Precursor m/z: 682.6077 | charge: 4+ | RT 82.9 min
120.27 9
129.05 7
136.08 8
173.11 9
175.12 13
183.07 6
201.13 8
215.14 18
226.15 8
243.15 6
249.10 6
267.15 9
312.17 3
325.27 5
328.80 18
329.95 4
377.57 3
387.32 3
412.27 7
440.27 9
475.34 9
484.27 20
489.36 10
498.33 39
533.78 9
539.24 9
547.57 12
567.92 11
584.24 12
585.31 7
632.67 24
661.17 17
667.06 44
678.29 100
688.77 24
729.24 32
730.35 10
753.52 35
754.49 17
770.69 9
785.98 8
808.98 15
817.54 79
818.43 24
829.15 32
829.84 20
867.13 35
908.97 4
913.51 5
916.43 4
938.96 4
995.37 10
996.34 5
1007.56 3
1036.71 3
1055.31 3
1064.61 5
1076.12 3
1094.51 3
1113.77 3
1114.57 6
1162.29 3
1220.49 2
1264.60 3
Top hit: ELSQRDEHVQELESYIDRLLVR - 99%
Elemental formula: C117H191N35O40
Monoisotopic mass: 2726.3988 Da
Precursor mass error: +1.1 ppm
Cleavages seen: 12 of 21
Protein: Rab11 family-interacting protein 5 (Rab11fip5, Q8R361)
Location: 607-628
Order not shown by the fragments: E1-L2, S3-D6, E7-H8, S14-D17, L20-V21
Annotated peaks: 136.08 [imm(Y)], 175.12 [y1], 215.14 [a2], 243.15 [b2], 312.17 [b3-H2O], 328.80 [y5++], 387.32 [y3], 440.27 [b4-H2O], 498.33 [b8++], 547.57 [b9++], 567.92 [y9++], 632.67 [y10++], 667.06 [y16+++], 678.29 [precursor-H2O++++], 688.77 [y11++], 729.24 [b6], 730.35 [b6 13C], 753.52 [y12++], 817.54 [y13++], 829.15 [y20+++], 867.13 [y14++], 913.51 [b15-H2O++], 995.37 [b8], 996.34 [b8 13C], 1036.71 [b17++], 1094.51 [b9], 1114.57 [b18++]

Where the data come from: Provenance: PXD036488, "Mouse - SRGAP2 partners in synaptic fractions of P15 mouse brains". The sample derives from Mus musculus. Conditions of this sample: strain: Swiss; material: brain synaptic membrane fraction; time: postnatal day 15; extract: co-immunoprecipitation, on-bead tryptic digest. Peptides were generated by digestion with trypsin. Acquisition: HCD on Orbitrap Fusion. Fragment masses are of low resolution, good to about 0.5 m/z.